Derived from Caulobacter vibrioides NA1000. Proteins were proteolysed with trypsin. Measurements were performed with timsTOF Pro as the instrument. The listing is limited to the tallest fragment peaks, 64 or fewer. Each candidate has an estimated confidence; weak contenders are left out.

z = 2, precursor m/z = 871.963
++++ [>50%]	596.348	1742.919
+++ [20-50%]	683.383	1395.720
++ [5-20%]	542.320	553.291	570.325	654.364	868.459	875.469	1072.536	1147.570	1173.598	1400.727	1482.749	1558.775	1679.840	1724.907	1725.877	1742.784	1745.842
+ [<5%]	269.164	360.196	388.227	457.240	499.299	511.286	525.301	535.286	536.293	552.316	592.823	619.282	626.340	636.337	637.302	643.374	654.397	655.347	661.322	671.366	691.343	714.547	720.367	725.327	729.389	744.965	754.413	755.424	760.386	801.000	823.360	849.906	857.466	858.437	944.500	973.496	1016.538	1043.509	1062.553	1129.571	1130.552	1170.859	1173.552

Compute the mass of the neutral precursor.
1741.911 Da, where the mass equals 2 times (m/z − 1.00728).

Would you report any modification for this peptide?
None.

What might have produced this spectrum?
LATGNLTGFNASPPVAGR - 99%

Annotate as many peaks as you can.
1742.919 (precursor); 596.348 (y6); 683.383 (y7); 1173.598 (y12); 868.459 (y9); 1072.536 (y11); 553.291 (b6-NH3); 1147.570 (b12); 570.325 (b6); 1558.775 (y16); 875.469 (b9); 1400.727 (y14); 671.366 (b7); 643.374 (a7); 499.299 (y5); 457.240 (b5); 552.316 (b6-H2O); 1130.552 (b12-NH3); 1043.509 (b11-NH3); 729.389 (y15++); 1129.571 (b12-H2O); 858.437 (b9-NH3); 720.367 (y15-H2O++); 754.413 (y8)

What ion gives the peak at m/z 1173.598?
mz=1173.598; ion=y12; description=the last 12 residues (TGFNASPPVAGR), charge 1+

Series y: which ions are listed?
y5, y6, y7, y8, y9, y11, y12, y14, y15 and y16.

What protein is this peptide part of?
TonB-dependent receptor (CCNA_02910, A0A0H3CBS1), residues 566 to 583.

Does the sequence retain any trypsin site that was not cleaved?
It has none.